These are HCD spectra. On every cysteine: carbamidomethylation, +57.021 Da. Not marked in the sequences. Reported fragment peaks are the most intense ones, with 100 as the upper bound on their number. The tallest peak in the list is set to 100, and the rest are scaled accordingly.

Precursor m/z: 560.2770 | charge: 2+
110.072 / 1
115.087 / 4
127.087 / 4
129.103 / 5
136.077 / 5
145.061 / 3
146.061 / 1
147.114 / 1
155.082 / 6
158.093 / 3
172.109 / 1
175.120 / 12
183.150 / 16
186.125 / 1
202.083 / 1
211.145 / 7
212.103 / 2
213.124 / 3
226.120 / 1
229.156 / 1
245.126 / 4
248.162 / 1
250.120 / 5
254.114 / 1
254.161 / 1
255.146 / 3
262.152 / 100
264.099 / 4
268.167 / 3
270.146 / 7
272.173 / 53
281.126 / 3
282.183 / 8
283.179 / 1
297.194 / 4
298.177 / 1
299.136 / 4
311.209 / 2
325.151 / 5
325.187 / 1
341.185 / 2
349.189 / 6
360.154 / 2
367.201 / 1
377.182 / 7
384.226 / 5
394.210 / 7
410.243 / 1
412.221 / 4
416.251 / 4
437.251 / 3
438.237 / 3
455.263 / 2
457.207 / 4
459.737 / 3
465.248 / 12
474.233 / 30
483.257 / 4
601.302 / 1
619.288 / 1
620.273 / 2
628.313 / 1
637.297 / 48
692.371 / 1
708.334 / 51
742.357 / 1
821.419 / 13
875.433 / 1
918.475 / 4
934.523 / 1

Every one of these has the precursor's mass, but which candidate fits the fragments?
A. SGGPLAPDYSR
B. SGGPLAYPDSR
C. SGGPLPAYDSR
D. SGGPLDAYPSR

Select B (SGGPLAYPDSR). The matched b and y ions number 12 for A, 14 for B, 11 for C and 10 for D.

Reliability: 0.99
Assignments: internal GP-CO (127.09), Imm-Y (136.08), b(2) (145.06), internal GP (155.08), y(1)-NH3 (158.09), y(1) (175.12), internal PL-CO (183.15), b(3) (202.08), internal PL (211.15), internal GGP (212.10), y(2)-NH3 (245.13), y(2) (262.15), internal GPL (268.17), b(4)-H2O (281.13), internal PLA (282.18), b(4) (299.14), internal GGPL (325.19), y(3)-NH3 (360.15), y(3) (377.18), a(5) (384.23), b(5)-H2O (394.21), b(5) (412.22), a(6) (455.26), y(4)-NH3 (457.21), y(8)^2+ (459.74), b(6)-H2O (465.25), y(4) (474.23), b(6) (483.26), y(5)-H2O (619.29), y(5)-NH3 (620.27), b(7)-H2O (628.31), y(5) (637.30), y(6) (708.33), y(7) (821.42), y(8) (918.48)